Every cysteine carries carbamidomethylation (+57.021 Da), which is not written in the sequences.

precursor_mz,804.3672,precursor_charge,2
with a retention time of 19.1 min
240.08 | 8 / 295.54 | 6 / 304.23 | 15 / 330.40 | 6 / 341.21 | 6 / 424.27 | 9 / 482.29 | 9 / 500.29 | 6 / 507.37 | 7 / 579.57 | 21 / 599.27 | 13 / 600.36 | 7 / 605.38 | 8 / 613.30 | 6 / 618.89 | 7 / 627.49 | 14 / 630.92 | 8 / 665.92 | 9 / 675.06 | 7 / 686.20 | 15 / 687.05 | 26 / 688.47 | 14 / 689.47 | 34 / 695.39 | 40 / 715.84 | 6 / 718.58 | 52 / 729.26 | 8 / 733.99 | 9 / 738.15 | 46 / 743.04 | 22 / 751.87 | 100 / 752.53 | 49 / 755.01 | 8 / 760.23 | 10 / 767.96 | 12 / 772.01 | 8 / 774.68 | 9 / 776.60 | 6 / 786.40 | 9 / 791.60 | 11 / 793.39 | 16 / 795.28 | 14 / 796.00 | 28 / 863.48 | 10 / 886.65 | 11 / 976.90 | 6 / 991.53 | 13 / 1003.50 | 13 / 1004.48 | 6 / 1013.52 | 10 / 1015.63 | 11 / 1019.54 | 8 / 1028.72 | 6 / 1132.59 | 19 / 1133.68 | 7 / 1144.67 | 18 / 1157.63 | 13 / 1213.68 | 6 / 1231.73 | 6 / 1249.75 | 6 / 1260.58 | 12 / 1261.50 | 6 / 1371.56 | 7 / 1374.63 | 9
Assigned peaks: [(605.38, "y5+"), (863.48, "y7+"), (991.53, "y8+"), (1249.75, "y10+"), (675.06, "y11++"), (718.58, "y12++"), (1003.50, "b9+"), (1132.59, "b10+"), (1260.58, "b11+"), (630.92, "b11++"), (695.39, "b12++"), (751.87, "b13++"), (330.40, "y3-H2O+"), (1231.73, "y10-H2O+"), (341.21, "b4-H2O+"), (599.27, "b6-H2O+"), (1371.56, "b12-H2O+"), (795.28, "precursor-H2O++"), (1004.48, "b9+ isotope"), (1133.68, "b10+ isotope"), (1261.50, "b11+ isotope")]
Plausible peptides:
1) GDSVEEKEEEKEIS, 0.99
Formula: C65H106N16O31
Precursor mass error: -0.7 ppm
Share of listed intensity explained: 39%
Order not fixed by the main ion series: G1-D2

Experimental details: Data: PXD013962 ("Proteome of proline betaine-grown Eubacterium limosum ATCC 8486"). Taxon: Eubacterium limosum. Sample conditions: strain: ATCC 8486; material: cells; medium: defined medium with 50 mM proline betaine; treatment: growth substrate proline betaine. The protease used was trypsin. What were the spectra measured on? Orbitrap Fusion. MS2 resolution: low (0.5 m/z tolerance).